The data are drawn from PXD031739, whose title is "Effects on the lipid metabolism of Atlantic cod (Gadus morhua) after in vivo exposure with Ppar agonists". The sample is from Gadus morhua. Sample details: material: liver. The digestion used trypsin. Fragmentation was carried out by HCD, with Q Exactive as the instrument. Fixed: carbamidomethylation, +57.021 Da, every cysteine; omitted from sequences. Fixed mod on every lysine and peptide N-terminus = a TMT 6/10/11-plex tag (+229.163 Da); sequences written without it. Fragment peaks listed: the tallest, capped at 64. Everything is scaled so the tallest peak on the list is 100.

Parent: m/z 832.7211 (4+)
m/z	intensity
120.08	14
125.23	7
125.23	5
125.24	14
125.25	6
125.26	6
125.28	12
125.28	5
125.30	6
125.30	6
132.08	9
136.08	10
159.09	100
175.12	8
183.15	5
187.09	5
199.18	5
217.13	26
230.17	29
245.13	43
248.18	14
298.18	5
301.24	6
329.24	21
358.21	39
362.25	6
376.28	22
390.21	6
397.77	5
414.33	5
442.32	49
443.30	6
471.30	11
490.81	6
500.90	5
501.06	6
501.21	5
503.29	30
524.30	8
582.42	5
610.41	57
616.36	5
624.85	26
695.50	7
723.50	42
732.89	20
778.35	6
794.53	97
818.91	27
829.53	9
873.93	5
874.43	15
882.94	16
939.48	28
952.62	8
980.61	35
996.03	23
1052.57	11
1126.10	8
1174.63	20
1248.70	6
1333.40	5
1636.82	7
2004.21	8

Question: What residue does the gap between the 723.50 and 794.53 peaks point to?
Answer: It works out to 71.03, which fits alanine (A) (residue mass 71.04).

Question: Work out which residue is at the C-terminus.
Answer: Arginine [R].

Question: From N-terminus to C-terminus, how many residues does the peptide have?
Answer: Number of residues: 26.

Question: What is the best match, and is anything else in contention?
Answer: VIPAIAWPFLLLQGDTDKLCDISGAR
Reliability: 0.99

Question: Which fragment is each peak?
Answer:
- 175.12: y1 +R
- 390.21: y4 +SGA
- 503.29: y5 +I
- 778.35: y7 +CD
- 1248.70: y9 +KL
- 624.85: y9 2+
- 732.89: y11 2+ +TD
- 1636.82: y13 +GD
- 818.91: y13 2+
- 882.94: y14 2+ +Q
- 939.48: y15 2+ +L
- 996.03: y16 2+ +L
- 1052.57: y17 2+ +L
- 1126.10: y18 2+ +F
- 1174.63: y19 2+ +P
- 329.24: b1 +V
- 442.32: b2 +I
- 610.41: b4 +PA
- 723.50: b5 +I
- 794.53: b6 +A
- 980.61: b7 +W
- 873.93: y14-H2O 2+
- 874.43: y14-NH3 2+
- 301.24: a1
- 414.33: a2
- 582.42: a4
- 695.50: a5
- 952.62: a7
- 217.13: internal PF-CO
- 245.13: internal PF
- 358.21: internal PFL
- 471.30: internal PFLL
- 120.08: imm F
- 159.09: imm W
- 230.17: whole tag

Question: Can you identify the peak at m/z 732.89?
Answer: Ion y11 2+ is the peak at m/z 732.89: the last 11 residues (TDKLCDISGAR), charge 2+.

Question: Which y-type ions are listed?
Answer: y1, y4, y5, y7, y9, y11, y13, y14, y15, y16, y17, y18 and y19.